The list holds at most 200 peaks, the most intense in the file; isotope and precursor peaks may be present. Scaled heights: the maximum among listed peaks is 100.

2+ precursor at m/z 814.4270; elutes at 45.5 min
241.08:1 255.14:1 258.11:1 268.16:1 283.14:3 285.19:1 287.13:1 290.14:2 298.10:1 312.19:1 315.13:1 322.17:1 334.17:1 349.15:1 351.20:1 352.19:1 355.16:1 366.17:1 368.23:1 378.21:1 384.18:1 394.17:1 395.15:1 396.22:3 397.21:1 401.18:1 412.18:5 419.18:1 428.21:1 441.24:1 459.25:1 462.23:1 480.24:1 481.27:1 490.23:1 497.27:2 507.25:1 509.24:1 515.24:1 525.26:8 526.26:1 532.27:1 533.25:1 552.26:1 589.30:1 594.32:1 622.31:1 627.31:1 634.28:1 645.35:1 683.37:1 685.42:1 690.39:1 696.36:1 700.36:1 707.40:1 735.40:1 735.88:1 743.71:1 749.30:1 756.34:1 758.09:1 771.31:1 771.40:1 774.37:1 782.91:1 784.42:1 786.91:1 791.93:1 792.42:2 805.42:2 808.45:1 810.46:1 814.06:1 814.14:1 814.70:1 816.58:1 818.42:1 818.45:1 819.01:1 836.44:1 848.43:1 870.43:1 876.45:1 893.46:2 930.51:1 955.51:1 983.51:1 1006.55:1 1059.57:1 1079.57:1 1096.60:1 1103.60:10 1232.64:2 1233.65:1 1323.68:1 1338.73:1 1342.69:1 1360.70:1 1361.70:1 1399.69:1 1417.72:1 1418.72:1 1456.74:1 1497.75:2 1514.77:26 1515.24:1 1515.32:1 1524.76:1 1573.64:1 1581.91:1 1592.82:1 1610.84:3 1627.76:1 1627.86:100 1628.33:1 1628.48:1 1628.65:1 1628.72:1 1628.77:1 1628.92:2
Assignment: LPGQEPITFLLEDR
Probability: 0.99
Runners-up: -
Calculated monoisotopic mass: 1626.8617 Da
Error: -13.7 ppm
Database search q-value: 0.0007
Observed mass: 1626.839 Da
Order taken from the database: D13-R14
Peak assignments: 290.14 y2, 419.18 y3, 532.27 y4, 645.35 y5, 792.42 y6, 893.46 y7, 1006.55 y8, 1103.60 y9, 1232.64 y10, 1360.70 y11, 1417.72 y12, 1514.77 y13, 268.16 b3, 396.22 b4, 525.26 b5, 622.31 b6, 735.40 b7, 836.44 b8, 983.51 b9, 1096.60 b10, 1338.73 b12, 515.24 y4-17, 1342.69 y11-18, 700.36 y12-18(2+), 1497.75 y13-17, 378.21 b4-18, 507.25 b5-18, 1079.57 b10-17, 368.23 a4, 497.27 a5, 594.32 a6, 707.40 a7, 808.45 a8, 805.42 prec-18(2+), 1627.86 prec, 283.14 int. PGQ, 312.19 int. PIT, 315.13 int. GQE, 355.16 int. QEP, 412.18 int. PGQE, 459.25 int. PITF, 685.42 int. PITFLL, 1233.65 y10 M+1, 1361.70 y11 M+1, 1418.72 y12 M+1

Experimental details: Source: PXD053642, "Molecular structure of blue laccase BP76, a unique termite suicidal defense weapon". Organism: Neocapritermes taracua. Experimental condition: material: purified blue laccase BP76 protein; extract: LysC and trypsin digest. Enzyme: trypsin. Mass spectrometer: timsTOF SCP.